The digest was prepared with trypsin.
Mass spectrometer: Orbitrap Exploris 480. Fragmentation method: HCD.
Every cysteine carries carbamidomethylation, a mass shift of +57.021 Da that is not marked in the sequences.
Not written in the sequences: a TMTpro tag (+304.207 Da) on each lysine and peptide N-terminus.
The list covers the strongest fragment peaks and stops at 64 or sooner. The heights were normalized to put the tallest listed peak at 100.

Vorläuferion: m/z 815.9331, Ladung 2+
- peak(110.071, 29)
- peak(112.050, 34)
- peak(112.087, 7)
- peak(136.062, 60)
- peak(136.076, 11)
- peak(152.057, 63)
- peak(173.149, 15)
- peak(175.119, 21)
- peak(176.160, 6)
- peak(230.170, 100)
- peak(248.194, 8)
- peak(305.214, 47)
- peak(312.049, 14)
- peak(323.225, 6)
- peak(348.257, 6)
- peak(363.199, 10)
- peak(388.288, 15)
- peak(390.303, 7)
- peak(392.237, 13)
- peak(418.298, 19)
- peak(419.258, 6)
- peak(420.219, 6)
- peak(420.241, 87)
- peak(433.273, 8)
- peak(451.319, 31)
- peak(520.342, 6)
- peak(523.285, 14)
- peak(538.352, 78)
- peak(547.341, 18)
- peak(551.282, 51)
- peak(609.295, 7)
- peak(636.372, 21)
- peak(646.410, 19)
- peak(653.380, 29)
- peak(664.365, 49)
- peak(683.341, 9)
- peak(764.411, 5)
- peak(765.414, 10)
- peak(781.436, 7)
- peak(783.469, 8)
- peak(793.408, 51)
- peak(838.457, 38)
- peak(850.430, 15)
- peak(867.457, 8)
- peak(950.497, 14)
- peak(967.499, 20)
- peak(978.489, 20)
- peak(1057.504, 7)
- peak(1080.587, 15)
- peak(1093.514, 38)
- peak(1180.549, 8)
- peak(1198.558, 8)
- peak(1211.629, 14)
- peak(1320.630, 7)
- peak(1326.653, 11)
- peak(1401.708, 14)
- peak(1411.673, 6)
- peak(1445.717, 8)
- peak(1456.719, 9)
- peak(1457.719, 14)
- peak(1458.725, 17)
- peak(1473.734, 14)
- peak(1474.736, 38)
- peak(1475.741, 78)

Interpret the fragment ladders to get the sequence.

Precursor record: m/z 815.9331 | charge 2+ | neutral mass 1629.852 Da.

The y ladder begins at 19.018 (water plus a proton) and is read from the C-terminus:
y1 451.319: +432.301 = K(+304.21)
y2 538.352: +87.033 = S
y3 653.380: +115.028 = D
y4 781.436: +128.056 = Q
y5 838.457: +57.021 = G
y6 967.499: +129.042 = E
y7 1080.587: +113.088 = L/I
y8 1211.629: +131.042 = M
Remaining mass between the last y ion and MH+: 419.23 = D with the terminal +304.21

Reading from the N-terminal end, the b series starts at a proton (1.007):
b1 420.241: +419.234 = D with the terminal +304.21
b2 551.282: +131.041 = M
b3 664.365: +113.083 = L/I
b4 793.408: +129.043 = E
b5 850.430: +57.022 = G
b6 978.489: +128.059 = Q
b7 1093.514: +115.025 = D
b8 1180.549: +87.035 = S
Delta mass, final b ion to full peptide (MH+ minus water): 432.30 = K(+304.21)

It matches DMLEGQDSK, which is 1629.853 Da by calculation. The ladders do not distinguish L from I.

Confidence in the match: firm, 99%
Ion assignments: 305.214 = intact tag, 420.241 = b(1), 451.319 = y(1), 520.342 = y(2)-H2O, 523.285 = a(2), 538.352 = y(2), 551.282 = b(2), 636.372 = a(3), 653.380 = y(3), 664.365 = b(3), 764.411 = y(4)-NH3, 765.414 = a(4), 781.436 = y(4), 793.408 = b(4), 838.457 = y(5), 850.430 = b(5), 950.497 = a(6), 967.499 = y(6), 978.489 = b(6), 1080.587 = y(7), 1093.514 = b(7), 1180.549 = b(8), 1211.629 = y(8)